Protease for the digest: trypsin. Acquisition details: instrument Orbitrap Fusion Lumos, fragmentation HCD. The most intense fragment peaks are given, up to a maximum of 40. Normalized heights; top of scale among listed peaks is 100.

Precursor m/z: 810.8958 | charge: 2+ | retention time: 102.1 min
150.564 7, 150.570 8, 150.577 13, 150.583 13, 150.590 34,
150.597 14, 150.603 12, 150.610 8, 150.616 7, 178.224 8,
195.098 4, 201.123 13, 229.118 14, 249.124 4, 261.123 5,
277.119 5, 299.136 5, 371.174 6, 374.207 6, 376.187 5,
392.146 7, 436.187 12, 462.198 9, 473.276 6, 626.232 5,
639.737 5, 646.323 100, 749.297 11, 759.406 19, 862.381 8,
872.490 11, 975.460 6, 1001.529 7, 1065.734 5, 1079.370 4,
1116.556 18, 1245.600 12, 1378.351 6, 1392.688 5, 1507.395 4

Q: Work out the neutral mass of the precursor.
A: 1619.777 Da [(m/z − 1.00728) × 2].

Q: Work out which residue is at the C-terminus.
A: That is lysine (K).

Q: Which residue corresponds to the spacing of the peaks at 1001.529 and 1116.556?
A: Gap: 115.027 | Match: aspartate (D) | Residue mass: 115.027

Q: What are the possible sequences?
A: DLFEDELIPLC[Carbamidomethyl]EK, 99%

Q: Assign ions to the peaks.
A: 646.323 is y5; 759.406 is y6; 1116.556 is y9; 229.118 is b2; 201.123 is a2; 1245.600 is y10; 436.187 is y3; 872.490 is y7; 749.297 is b6; 862.381 is b7; 1001.529 is y8; 392.146 is int. FED; 371.174 is int. PLC[Carbamidomethyl]; 975.460 is b8; 277.119 is int. FE; 376.187 is b3; 249.124 is int. FE-CO

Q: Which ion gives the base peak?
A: Peak m/z 646.323 -> y5: the last 5 residues (PLCEK), charge 1+.

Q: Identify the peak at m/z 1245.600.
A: Peak m/z 1245.600 -> y10: the last 10 residues (EDELIPLCEK), charge 1+.